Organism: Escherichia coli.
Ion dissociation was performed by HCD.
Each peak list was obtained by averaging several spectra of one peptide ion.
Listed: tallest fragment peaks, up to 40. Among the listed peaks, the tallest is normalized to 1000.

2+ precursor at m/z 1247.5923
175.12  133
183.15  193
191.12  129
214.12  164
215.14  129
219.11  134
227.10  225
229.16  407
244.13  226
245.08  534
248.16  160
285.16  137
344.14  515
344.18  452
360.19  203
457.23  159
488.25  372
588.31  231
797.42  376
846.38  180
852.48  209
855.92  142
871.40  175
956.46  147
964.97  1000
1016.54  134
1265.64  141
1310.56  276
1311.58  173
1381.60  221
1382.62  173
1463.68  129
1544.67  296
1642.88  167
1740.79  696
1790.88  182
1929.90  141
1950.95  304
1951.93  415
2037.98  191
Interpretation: DEVISPLPVYASTFEGWDSPER, probability 99%
Share of listed intensity explained: 47% | Backbone bonds with an ion: 11 of 21 | Order taken from the database: D1-E2, P6-L7, P8-V9, S12-E15, G16-D18, S19-E21
Peak identities:
y1: 175.12
y4: 488.25
y7: 846.38
y11: 1310.56
y12: 1381.60
y13: 1544.67
y15: 1740.79
y17: 1950.95
y18: 2037.98
b2: 245.08
b3: 344.14
b4: 457.23
int(PVY): 360.19
y11 M+1: 1311.58
y12 M+1: 1382.62
y17 M+1: 1951.93